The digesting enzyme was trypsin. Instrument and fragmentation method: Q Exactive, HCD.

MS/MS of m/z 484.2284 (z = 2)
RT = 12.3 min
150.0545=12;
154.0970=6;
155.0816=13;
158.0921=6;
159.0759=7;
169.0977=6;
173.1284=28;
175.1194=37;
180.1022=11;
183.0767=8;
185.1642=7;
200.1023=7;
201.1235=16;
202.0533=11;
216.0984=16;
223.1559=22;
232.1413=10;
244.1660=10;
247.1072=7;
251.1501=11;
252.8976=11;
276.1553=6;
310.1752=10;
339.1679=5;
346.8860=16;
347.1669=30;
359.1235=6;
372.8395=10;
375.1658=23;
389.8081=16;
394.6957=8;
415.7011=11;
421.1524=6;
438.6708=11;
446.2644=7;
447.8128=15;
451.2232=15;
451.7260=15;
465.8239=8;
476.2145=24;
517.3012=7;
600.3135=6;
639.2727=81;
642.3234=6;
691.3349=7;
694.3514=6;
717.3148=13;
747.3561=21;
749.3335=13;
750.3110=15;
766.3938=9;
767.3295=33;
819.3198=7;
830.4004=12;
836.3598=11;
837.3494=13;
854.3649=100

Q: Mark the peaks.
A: 158.09 = y(1)-NH3, 173.13 = a(2), 175.12 = y(1), 201.12 = b(2), 216.10 = internal SQ, 347.17 = y(3), 375.17 = y(6)-H2O²⁺, 476.21 = y(4), 639.27 = y(5), 750.31 = y(6)-NH3, 767.33 = y(6), 836.36 = y(7)-H2O, 854.36 = y(7)

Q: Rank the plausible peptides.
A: ISQYEGDR [99%]